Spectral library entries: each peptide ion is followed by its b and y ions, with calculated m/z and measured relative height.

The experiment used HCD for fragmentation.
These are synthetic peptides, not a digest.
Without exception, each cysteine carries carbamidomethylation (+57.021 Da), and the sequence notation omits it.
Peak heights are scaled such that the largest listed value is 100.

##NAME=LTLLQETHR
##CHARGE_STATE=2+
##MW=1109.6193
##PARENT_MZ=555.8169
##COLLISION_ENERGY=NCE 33
#peak_mz  norm. int.  annotation
175.12  22  y1+
215.14  38  b2+
312.18  6  y2+
328.22  10  b3+
335.67  6  y5++
392.21  19  y6++
413.23  22  y3+
441.31  3  b4+
448.75  20  y7++
499.27  12  y8++
542.27  39  y4+
670.33  100  y5+
783.41  97  y6+
896.49  71  y7+
997.54  20  y8+
$$$$

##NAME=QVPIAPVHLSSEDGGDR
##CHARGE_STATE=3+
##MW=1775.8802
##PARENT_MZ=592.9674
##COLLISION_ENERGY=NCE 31
#peak_mz  norm. int.  annotation
175.12  77  y1+
228.13  68  b2+
290.15  12  y2+
325.19  4  b3+
347.17  6  y3+
404.19  38  y4+
478.29  10  b9++
519.22  9  y5+
536.74  28  y10++
565.32  5  b11++
586.27  29  y11++
634.80  38  y12++
648.26  9  y6+
670.32  33  y13++
715.87  12  b14++
726.86  12  y14++
735.29  14  y7+
775.38  100  y15++
822.32  38  y8+
935.41  27  y9+
1072.47  23  y10+
1171.53  4  y11+
1268.59  13  y12+
1339.62  1  y13+
$$$$

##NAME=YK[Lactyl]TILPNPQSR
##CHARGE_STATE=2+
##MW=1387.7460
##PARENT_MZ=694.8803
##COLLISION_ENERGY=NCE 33
#peak_mz  norm. int.  annotation
175.12  10  y1+
262.15  1  y2+
349.68  1  y6++
364.19  35  b2+
390.21  1  y3+
465.23  28  b3+
487.26  11  y4+
578.32  3  b4+
601.31  4  y5+
691.40  1  b5+
698.36  100  y6+
811.44  43  y7+
924.53  30  y8+
1025.57  95  y9+
1225.69  2  y10+
$$$$

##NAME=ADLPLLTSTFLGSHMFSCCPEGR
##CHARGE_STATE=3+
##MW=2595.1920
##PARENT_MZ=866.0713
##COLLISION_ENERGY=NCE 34
#peak_mz  norm. int.  annotation
175.12  61  y1+
187.07  33  b2+
232.14  35  y2+
300.16  23  b3+
397.21  14  b4+
458.24  30  y4+
510.29  22  b5+
618.27  24  y5+
640.75  22  y10++
712.78  22  y12++
769.32  19  y13++
778.30  17  y6+
842.86  20  y14++
893.38  30  y15++
936.89  43  y16++
987.42  72  y17++
1012.40  81  y8+
1043.96  59  y18++
1100.50  19  y19++
1143.44  80  y9+
1149.03  33  y20++
1280.50  48  y10+
1367.53  37  y11+
1424.55  100  y12+
1537.63  36  y13+
1872.78  16  y16+
$$$$

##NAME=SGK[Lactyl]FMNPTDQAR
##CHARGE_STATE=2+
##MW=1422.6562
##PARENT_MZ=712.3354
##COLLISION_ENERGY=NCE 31
#peak_mz  norm. int.  annotation
145.06  5  b2+
175.12  22  y1+
246.16  6  y2+
345.18  100  b3+
374.21  14  y3+
401.20  1  y7++
466.72  1  y8++
489.24  11  y4+
492.25  15  b4+
623.29  7  b5+
687.34  79  y6+
737.33  1  b6+
801.38  46  y7+
834.38  1  b7+
932.43  55  y8+
1079.49  44  y9+
1178.51  1  b10+
$$$$

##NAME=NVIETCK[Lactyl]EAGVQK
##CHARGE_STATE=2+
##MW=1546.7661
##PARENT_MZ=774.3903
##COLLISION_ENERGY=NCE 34
#peak_mz  norm. int.  annotation
147.11  92  y1+
214.12  100  b2+
275.17  21  y2+
316.17  9  y6++
327.20  27  b3+
374.24  12  y3+
431.26  33  y4+
502.30  35  y5+
631.34  17  y6+
831.46  20  y7+
$$$$

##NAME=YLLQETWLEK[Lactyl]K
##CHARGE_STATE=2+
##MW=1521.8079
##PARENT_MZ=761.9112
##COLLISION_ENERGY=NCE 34
#peak_mz  norm. int.  annotation
147.11  14  y1+
277.15  100  b2+
347.23  63  y2+
390.24  9  b3+
476.27  29  y3+
518.30  2  b4+
589.36  36  y4+
775.43  26  y5+
876.48  34  y6+
1005.53  44  y7+
1133.58  30  y8+
1246.67  36  y9+
1359.75  3  y10+
$$$$

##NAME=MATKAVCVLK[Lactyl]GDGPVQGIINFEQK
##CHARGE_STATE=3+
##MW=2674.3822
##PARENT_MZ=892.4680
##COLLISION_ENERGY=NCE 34
#peak_mz  norm. int.  annotation
147.11  8  y1+
275.17  23  y2+
389.71  1  y6++
404.21  18  y3+
432.23  1  b4+
503.26  1  b5+
538.79  2  y9++
551.28  27  y4+
588.32  1  y10++
636.85  7  y11++
665.33  63  y5+
751.39  2  y14++
778.41  64  y6+
851.44  4  y15++
861.43  1  b8+
891.49  14  y7+
907.99  1  y16++
948.51  100  y8+
957.52  8  y17++
1076.57  38  y9+
1175.64  9  y10+
1201.12  1  b22++
1272.69  21  y11+
1329.72  25  y12+
1444.74  8  y13+
1501.76  39  y14+
1701.88  8  y15+
1814.96  3  y16+
$$$$